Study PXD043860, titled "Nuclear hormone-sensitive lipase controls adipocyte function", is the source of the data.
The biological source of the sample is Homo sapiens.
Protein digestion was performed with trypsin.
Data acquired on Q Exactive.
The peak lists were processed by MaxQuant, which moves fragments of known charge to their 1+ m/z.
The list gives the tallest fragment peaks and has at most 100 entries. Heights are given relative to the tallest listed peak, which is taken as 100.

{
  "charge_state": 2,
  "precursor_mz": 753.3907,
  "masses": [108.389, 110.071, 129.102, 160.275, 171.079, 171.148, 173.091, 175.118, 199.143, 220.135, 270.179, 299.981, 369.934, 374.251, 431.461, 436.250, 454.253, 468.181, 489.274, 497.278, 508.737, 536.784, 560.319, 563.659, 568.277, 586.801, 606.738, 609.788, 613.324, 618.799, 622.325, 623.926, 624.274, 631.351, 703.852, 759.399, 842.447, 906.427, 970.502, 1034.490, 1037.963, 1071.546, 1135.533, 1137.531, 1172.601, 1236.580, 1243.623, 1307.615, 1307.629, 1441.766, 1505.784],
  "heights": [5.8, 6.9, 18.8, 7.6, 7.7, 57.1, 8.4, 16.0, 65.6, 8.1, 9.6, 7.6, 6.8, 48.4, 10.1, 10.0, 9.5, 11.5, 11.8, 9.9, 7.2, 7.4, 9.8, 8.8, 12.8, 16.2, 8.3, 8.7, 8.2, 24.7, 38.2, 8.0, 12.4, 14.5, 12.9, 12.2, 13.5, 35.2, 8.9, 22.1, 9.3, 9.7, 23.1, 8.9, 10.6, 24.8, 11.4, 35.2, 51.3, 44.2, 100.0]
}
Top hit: VVATTQM(ox)QAADARK (0.99)
Modifications: oxidation on M7
Theoretical neutral mass: 1504.7668 Da
Source protein: Aminopeptidase N (ANPEP, P15144)
Residues: 206-219
Measured neutral mass: 1504.767 Da
Residues whose order the peaks leave open: A12-K14
Peaks accounted for: 374.251 is y3, 489.274 is y4, 560.319 is y5, 631.351 is y6, 759.399 is y7, 906.427 is y8, 1034.490 is y9, 1135.533 is y10, 568.277 is y10^2+, 1236.580 is y11, 618.799 is y11^2+, 1307.629 is y12, 703.852 is y13^2+, 199.143 is b2, 270.179 is b3, 129.102 is y1-H2O, 842.447 is y8-CH4SO, 970.502 is y9-CH4SO, 508.737 is y9-H2O^2+, 1071.546 is y10-CH4SO, 1172.601 is y11-CH4SO, 586.801 is y11-CH4SO^2+, 609.788 is y11-H2O^2+, 1243.623 is y12-CH4SO, 171.148 is a2, 173.091 is internal AT